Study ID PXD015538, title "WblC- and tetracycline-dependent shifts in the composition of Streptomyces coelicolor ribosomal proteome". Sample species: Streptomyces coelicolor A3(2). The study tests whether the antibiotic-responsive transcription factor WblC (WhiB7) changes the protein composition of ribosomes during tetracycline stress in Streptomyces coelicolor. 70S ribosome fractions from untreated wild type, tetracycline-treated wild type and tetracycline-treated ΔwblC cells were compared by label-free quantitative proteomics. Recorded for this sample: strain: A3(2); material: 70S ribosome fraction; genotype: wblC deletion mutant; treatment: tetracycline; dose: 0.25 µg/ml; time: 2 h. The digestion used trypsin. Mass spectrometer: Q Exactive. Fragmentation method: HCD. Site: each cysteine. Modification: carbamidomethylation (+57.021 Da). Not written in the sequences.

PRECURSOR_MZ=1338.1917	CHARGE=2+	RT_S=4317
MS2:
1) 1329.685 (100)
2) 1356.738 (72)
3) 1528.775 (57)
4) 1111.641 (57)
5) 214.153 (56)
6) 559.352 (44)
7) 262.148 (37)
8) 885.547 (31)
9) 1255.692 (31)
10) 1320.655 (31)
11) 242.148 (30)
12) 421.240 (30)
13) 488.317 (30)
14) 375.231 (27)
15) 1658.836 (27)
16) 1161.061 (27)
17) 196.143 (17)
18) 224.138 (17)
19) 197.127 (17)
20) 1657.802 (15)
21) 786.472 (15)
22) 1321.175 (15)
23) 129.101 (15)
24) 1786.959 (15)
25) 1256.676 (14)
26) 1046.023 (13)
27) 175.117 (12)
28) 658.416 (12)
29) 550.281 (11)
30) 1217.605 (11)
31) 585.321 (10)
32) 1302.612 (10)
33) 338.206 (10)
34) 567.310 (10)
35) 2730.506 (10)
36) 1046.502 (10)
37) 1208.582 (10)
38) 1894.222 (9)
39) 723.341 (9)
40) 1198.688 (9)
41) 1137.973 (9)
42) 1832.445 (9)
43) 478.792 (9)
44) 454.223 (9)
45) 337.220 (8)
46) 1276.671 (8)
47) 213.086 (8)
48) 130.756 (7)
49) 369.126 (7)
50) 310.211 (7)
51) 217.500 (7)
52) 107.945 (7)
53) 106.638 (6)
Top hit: QIITEFGTKEGDTGSPEVQVALLSR, probability 99%
Modifications: none | Calculated mass: 2674.3814 Da | Error: -4.7 ppm | Matched intensity: 70% | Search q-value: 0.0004 | Protein: Small ribosomal subunit protein uS15 (rpsO, O86655) | Location: 10-34 | Taxon: Streptomyces coelicolor
Fragment matches:
* 1329.685 = p-17^2+
* 1356.738 = y13
* 1528.775 = y15
* 1111.641 = y10
* 214.153 = a2
* 559.352 = y5
* 262.148 = y2
* 885.547 = y8
* 1255.692 = y12
* 242.148 = b2
* 488.317 = y4
* 375.231 = y3
* 1161.061 = y22^2+
* 224.138 = b2-18
* 1657.802 = y16
* 786.472 = y7
* 1046.023 = y20^2+
* 175.117 = y1
* 658.416 = y6
* 1217.605 = y23^2+
* 585.321 = b5
* 1302.612 = b12-17
* 338.206 = b3-17
* 567.310 = b5-18
* 1198.688 = y11
* 454.223 = int. PEVQ
* 337.220 = b3-18